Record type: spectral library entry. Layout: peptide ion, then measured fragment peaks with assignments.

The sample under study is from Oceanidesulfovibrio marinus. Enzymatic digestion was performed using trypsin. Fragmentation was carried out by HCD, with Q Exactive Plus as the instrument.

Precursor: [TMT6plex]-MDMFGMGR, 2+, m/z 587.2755
102.055 | 0.047,
104.053 | 0.026 <M immonium>,
110.072 | 0.018,
112.087 | 0.092 <R-NH3 immonium>,
115.087 | 0.027,
116.071 | 0.071,
120.081 | 0.047 <F immonium>,
136.076 | 0.022,
146.834 | 0.052,
146.842 | 0.039,
146.960 | 0.023,
146.967 | 0.019,
157.108 | 0.026 <y1-H2O>,
158.092 | 0.134 <y1-NH3>,
172.108 | 0.021,
173.128 | 0.023,
173.150 | 0.020,
175.119 | 1.000 <y1>,
176.160 | 0.029,
186.112 | 0.020,
186.153 | 0.020,
214.108 | 0.026,
215.113 | 0.051 <y2-NH3>,
215.139 | 0.045,
220.658 | 0.092,
226.119 | 0.017,
227.102 | 0.019,
230.170 | 0.378 <tag ion>,
243.134 | 0.073,
248.181 | 0.026,
252.098 | 0.018,
263.139 | 0.040,
269.124 | 0.096,
283.128 | 0.018,
287.135 | 0.104,
297.156 | 0.018,
301.138 | 0.023,
301.666 | 0.019,
304.161 | 0.039,
331.217 | 0.093,
359.212 | 0.265,
361.210 | 0.031 <b1>,
365.238 | 0.024,
370.231 | 0.043,
376.274 | 0.073,
379.237 | 0.033,
382.210 | 0.020,
393.232 | 0.032,
400.219 | 0.047,
412.182 | 0.023,
412.775 | 0.029,
417.245 | 0.022,
426.774 | 0.023,
444.302 | 0.026,
472.296 | 0.160,
473.331 | 0.019,
476.237 | 0.118 <b2>,
480.263 | 0.027,
501.266 | 0.018,
515.303 | 0.105,
518.294 | 0.037,
522.276 | 0.044,
557.386 | 0.027,
565.343 | 0.080,
578.350 | 0.113,
585.381 | 0.171,
589.328 | 0.073,
602.338 | 0.020,
607.278 | 0.032 <b3>,
607.365 | 0.019,
635.360 | 0.060,
646.425 | 0.018,
656.417 | 0.183,
698.309 | 0.078 <y6>,
702.412 | 0.084,
713.438 | 0.031,
729.468 | 0.020,
734.427 | 0.034,
739.456 | 0.107,
754.346 | 0.017 <b4>,
757.465 | 0.281,
759.391 | 0.042,
777.395 | 0.047,
811.368 | 0.060 <b5>,
813.341 | 0.019 <y7>,
815.499 | 0.156,
852.540 | 0.056,
870.548 | 0.085,
876.465 | 0.034,
942.407 | 0.022 <b6>,
944.539 | 0.077,
971.592 | 0.018,
999.592 | 0.133,
1001.579 | 0.034,
1015.577 | 0.127,
1016.578 | 0.326,
1017.421 | 0.051,
1018.423 | 0.062,
1019.428 | 0.063,
1019.588 | 0.206
Chance of being right: 99%

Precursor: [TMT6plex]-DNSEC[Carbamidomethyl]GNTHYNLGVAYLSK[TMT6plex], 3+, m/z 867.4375
110.072 | 0.717 <H immonium>,
136.076 | 0.044 <Y immonium>,
175.119 | 0.066,
211.119 | 0.056,
230.170 | 0.300 <tag ion>,
248.180 | 0.061,
278.113 | 0.033 <internal YN>,
301.129 | 0.058 <internal HY>,
331.218 | 0.052,
345.197 | 0.115 <b1>,
376.275 | 0.297 <y1>,
402.254 | 0.045,
415.173 | 0.039 <internal HYN>,
459.240 | 0.041 <b2>,
463.307 | 0.670 <y2>,
516.298 | 0.094,
529.286 | 0.370,
545.227 | 0.061,
554.232 | 0.168,
576.392 | 0.463 <y3>,
586.750 | 0.034,
586.800 | 0.036,
599.758 | 0.103,
600.751 | 0.105,
608.764 | 0.465,
613.756 | 0.217 <b9-H2O++>,
622.762 | 0.820 <b9++>,
674.862 | 0.120,
675.308 | 0.104,
675.372 | 0.097,
690.296 | 0.212,
704.294 | 0.437 <b10++>,
712.808 | 0.048,
728.379 | 0.115,
731.884 | 0.035,
738.803 | 0.071,
739.455 | 0.612 <y4>,
747.319 | 0.125,
747.420 | 0.066 <y11++>,
747.918 | 0.074 <y11++ iso1>,
752.310 | 0.050 <b11-H2O++>,
752.807 | 0.094 <b11-NH3++>,
760.896 | 0.039,
761.315 | 1.000 <b11++>,
795.852 | 0.058,
803.859 | 0.160,
808.852 | 0.039 <b12-H2O++>,
809.349 | 0.072 <b12-NH3++>,
810.493 | 0.888 <y5>,
814.384 | 0.043,
817.858 | 0.485 <b12++>,
822.897 | 0.041,
823.394 | 0.081,
835.348 | 0.070 <b5>,
835.456 | 0.101,
837.363 | 0.035 <b13-H2O++>,
837.856 | 0.099 <b13-NH3++>,
838.359 | 0.117 <b13-NH3++ iso1>,
846.368 | 0.641 <b13++>,
856.417 | 0.065,
861.431 | 0.071 <prec-H2O+++>,
861.759 | 0.250 <prec-NH3+++>,
862.668 | 0.084,
862.915 | 0.178,
863.169 | 0.138,
873.398 | 0.034,
873.895 | 0.043,
881.905 | 0.149,
887.389 | 0.067 <b14-NH3++>,
892.364 | 0.041 <b6>,
895.902 | 0.345 <b14++>,
909.561 | 0.212 <y6>,
910.946 | 0.067,
911.451 | 0.085,
913.439 | 0.131,
922.908 | 0.050 <b15-NH3++>,
931.421 | 0.280 <b15++>,
966.582 | 0.815 <y7>,
976.569 | 0.034,
984.131 | 0.042,
1002.461 | 0.034,
1006.409 | 0.155 <b7>,
1012.955 | 0.084 <b16++>,
1026.025 | 0.054,
1045.824 | 0.042,
1059.481 | 0.051,
1063.438 | 0.059,
1069.995 | 0.055,
1079.483 | 0.039,
1079.666 | 0.220 <y8>,
1089.450 | 0.107 <b8-H2O>,
1098.176 | 0.035,
1103.186 | 0.062,
1107.458 | 0.318 <b8>,
1193.710 | 0.330 <y9>,
1205.060 | 0.089,
1222.086 | 0.045,
1223.083 | 0.082,
1244.523 | 0.077 <b9>,
1356.771 | 0.185 <y10>
Chance of being right: 99%

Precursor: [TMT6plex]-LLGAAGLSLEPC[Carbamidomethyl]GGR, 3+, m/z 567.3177
102.055 | 0.040 <E immonium>,
104.053 | 0.016,
110.072 | 0.023,
115.086 | 0.013,
120.081 | 0.064,
133.043 | 0.020 <C(cam) immonium>,
136.075 | 0.038,
143.118 | 0.043 <internal LG-CO>,
155.117 | 0.019,
158.092 | 0.021 <y1-NH3>,
166.086 | 0.036,
170.081 | 0.017,
171.112 | 0.019 <internal LG>,
173.128 | 0.186 <internal LS-CO>,
175.119 | 0.058 <y1>,
183.113 | 0.061 <internal LS-H2O>,
183.149 | 0.018,
198.076 | 0.276,
201.123 | 0.158 <internal LS>,
209.091 | 0.015,
215.139 | 0.029 <internal LE-CO>,
220.361 | 0.046,
225.099 | 0.013 <y4++>,
227.081 | 0.033,
230.096 | 0.029 <internal PC[Carbamidomethyl]-CO>,
230.170 | 0.072 <tag ion>,
232.140 | 0.018 <y2>,
237.123 | 0.014,
240.134 | 0.124 <internal GLS-H2O>,
243.134 | 0.046 <internal LE>,
258.090 | 0.039 <internal PC[Carbamidomethyl]>,
258.144 | 0.038 <internal GLS>,
273.626 | 0.246 <y5++>,
283.164 | 0.019,
289.161 | 0.088 <y3>,
292.701 | 0.033,
311.159 | 0.276,
315.259 | 0.020 <a1>,
328.220 | 0.113,
330.166 | 0.022 <internal SLE>,
343.254 | 0.072 <b1>,
356.731 | 0.084,
369.122 | 0.032,
372.132 | 0.015 <internal PC[Carbamidomethyl]GG>,
376.275 | 0.122,
389.160 | 0.027,
413.273 | 0.023,
424.243 | 0.059,
425.247 | 0.068,
426.728 | 0.046,
432.165 | 0.018 <y4-NH3>,
437.224 | 0.017,
438.778 | 0.013,
447.783 | 0.083,
449.191 | 0.082 <y4>,
455.236 | 0.024,
456.337 | 0.055 <b2>,
456.789 | 0.075,
486.211 | 0.023,
489.359 | 0.025,
490.327 | 0.073,
491.301 | 0.036,
512.191 | 0.014,
513.359 | 0.088 <b3>,
518.313 | 0.055,
523.370 | 0.036,
529.218 | 0.058 <y5-NH3>,
546.245 | 1.000 <y5>,
546.379 | 0.019,
548.244 | 0.054,
556.401 | 0.034 <a4>,
584.396 | 0.308 <b4>,
592.350 | 0.071,
593.353 | 0.102,
627.437 | 0.017 <a5>,
655.433 | 0.242 <b5>,
657.278 | 0.060 <y6-H2O>,
658.272 | 0.016,
675.287 | 0.248 <y6>,
675.422 | 0.015,
691.419 | 0.076,
692.422 | 0.165,
693.317 | 0.016,
705.412 | 0.050,
710.337 | 0.013,
711.451 | 0.025,
712.455 | 0.670 <b6>,
728.413 | 0.014,
788.371 | 0.138 <y7>,
790.368 | 0.013,
797.544 | 0.029 <a7>,
805.503 | 0.028,
825.539 | 0.106 <b7>,
857.391 | 0.016 <y8-H2O>,
875.403 | 0.232 <y8>,
894.560 | 0.190 <b8-H2O>,
912.571 | 0.109 <b8>,
1007.645 | 0.016 <b9-H2O>,
1045.511 | 0.015 <y10>,
1154.702 | 0.013 <b10>
Chance of being right: 99%

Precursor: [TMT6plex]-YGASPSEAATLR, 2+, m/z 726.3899
101.119 | 0.033,
107.967 | 0.046,
110.071 | 0.102,
112.087 | 0.066 <R-NH3 immonium>,
149.045 | 0.048,
156.077 | 0.049,
156.113 | 0.039,
157.108 | 0.040 <y1-H2O>,
158.092 | 0.100 <y1-NH3>,
167.055 | 0.125,
173.149 | 0.070,
175.119 | 0.877 <y1>,
175.155 | 0.044,
176.159 | 0.145,
181.591 | 0.132,
181.601 | 0.115,
181.716 | 0.069,
181.727 | 0.074,
187.144 | 0.070 <internal TL-CO>,
188.159 | 0.054,
215.138 | 0.075 <internal TL>,
220.252 | 0.090,
220.262 | 0.125,
220.272 | 0.083,
220.285 | 0.043,
221.084 | 0.052,
225.042 | 0.040,
226.118 | 0.038,
229.167 | 0.044,
230.170 | 1.000 <tag ion>,
237.004 | 0.042,
239.095 | 0.088,
248.180 | 0.089,
271.175 | 0.147 <y2-NH3>,
288.202 | 0.112 <y2>,
299.061 | 0.376,
301.665 | 0.060,
329.193 | 0.046,
344.977 | 0.041,
345.195 | 0.047,
349.032 | 0.084,
355.069 | 0.106,
359.029 | 0.150,
361.025 | 0.040,
365.238 | 0.280 <a1>,
372.223 | 0.100 <y3-NH3>,
376.275 | 0.106,
385.172 | 0.038 <internal PSEA>,
393.233 | 0.432 <b1>,
396.708 | 0.050,
415.035 | 0.052,
416.036 | 0.076,
433.298 | 0.042,
450.255 | 0.148 <b2>,
452.223 | 0.153,
460.287 | 0.047 <y4>,
461.228 | 0.082,
473.328 | 0.205,
487.738 | 0.038,
488.245 | 0.042,
493.296 | 0.094 <a3>,
496.747 | 0.183,
521.293 | 0.275 <b3>,
531.324 | 0.460 <y5>,
532.263 | 0.053,
573.785 | 0.083,
580.328 | 0.099 <a4>,
582.790 | 0.075,
589.316 | 0.033,
590.312 | 0.064 <b4-H2O>,
594.278 | 0.039,
608.324 | 0.421 <b4>,
662.370 | 0.181,
672.856 | 0.034,
673.339 | 0.106,
692.861 | 0.038,
693.342 | 0.034,
693.858 | 0.187,
703.879 | 0.052,
704.372 | 0.224,
711.386 | 0.141,
717.383 | 0.296 <prec-H2O++>,
792.407 | 0.083 <b6>,
844.451 | 0.314 <y8>,
893.455 | 0.041 <a7>,
921.451 | 0.267 <b7>,
931.485 | 0.193 <y9>,
979.448 | 0.038,
992.489 | 0.089 <b8>,
1002.523 | 0.092 <y10>,
1059.542 | 0.524 <y11>,
1063.532 | 0.139 <b9>,
1146.562 | 0.068 <b10-H2O>,
1164.570 | 0.114 <b10>,
1222.605 | 0.221,
1276.622 | 0.049,
1277.646 | 0.092 <b11>,
1293.639 | 0.442,
1294.640 | 0.538,
1297.651 | 0.314
Chance of being right: 99%